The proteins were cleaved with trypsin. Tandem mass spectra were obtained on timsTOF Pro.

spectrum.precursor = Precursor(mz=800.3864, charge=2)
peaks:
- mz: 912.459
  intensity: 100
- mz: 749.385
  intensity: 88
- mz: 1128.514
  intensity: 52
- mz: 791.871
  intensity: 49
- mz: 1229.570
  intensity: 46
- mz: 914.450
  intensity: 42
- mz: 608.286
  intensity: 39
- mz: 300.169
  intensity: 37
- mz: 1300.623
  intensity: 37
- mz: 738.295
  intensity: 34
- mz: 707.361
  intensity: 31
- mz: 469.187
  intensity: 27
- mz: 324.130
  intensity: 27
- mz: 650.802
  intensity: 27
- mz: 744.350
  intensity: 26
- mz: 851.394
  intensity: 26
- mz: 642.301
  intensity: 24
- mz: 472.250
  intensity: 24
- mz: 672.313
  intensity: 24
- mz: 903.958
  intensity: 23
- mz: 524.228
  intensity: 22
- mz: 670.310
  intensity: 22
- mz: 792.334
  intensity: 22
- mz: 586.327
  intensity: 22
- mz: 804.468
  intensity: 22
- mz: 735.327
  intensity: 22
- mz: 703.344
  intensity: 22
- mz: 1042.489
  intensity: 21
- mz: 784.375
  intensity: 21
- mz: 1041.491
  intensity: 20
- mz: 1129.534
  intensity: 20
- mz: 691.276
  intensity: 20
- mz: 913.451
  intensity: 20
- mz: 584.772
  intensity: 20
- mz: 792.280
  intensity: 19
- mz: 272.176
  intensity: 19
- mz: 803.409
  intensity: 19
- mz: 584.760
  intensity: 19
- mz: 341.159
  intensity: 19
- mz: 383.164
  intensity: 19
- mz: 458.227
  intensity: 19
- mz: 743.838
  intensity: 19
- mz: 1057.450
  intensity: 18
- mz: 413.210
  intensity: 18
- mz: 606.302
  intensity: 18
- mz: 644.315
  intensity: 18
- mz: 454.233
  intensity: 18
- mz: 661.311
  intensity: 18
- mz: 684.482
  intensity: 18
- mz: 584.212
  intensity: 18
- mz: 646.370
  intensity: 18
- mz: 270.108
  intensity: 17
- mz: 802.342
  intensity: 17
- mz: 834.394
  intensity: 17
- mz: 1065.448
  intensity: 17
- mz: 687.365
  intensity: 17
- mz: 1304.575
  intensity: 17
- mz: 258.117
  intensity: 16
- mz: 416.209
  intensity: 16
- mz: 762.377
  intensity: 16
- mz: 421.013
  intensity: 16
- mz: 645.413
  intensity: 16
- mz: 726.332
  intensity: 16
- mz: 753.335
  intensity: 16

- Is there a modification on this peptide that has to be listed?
  No, there is none to report.

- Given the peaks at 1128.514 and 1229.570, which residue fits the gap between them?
  Gap: 101.056 | Match: threonine (T) | Residue mass: 101.048

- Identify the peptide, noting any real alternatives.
  IWATSEYYNTPVR, probability 99%

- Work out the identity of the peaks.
  a_2	272.176
b_2	300.169
b_4	472.250
y_5	586.327
y_11-NH3++	642.301
y_11++	650.802
b_6-H2O	670.310
y_12-NH3++	735.327
y_12++	743.838
y_6	749.385
prec-NH3++	791.871
b_7	851.394
y_7	912.459
y_8	1041.491
y_8 13C	1042.489
b_9	1128.514
b_10	1229.570
y_11	1300.623

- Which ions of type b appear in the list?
  b2, b4, b7, b9 and b10.

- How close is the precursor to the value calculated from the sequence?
  Calculation gives m/z 800.3937, hence an error of -9.2 ppm.

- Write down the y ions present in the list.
  y5, y6, y7, y8, y11 and y12.

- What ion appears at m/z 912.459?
  Ion y_7 is the peak at m/z 912.459: the last 7 residues (YYNTPVR), charge 1+.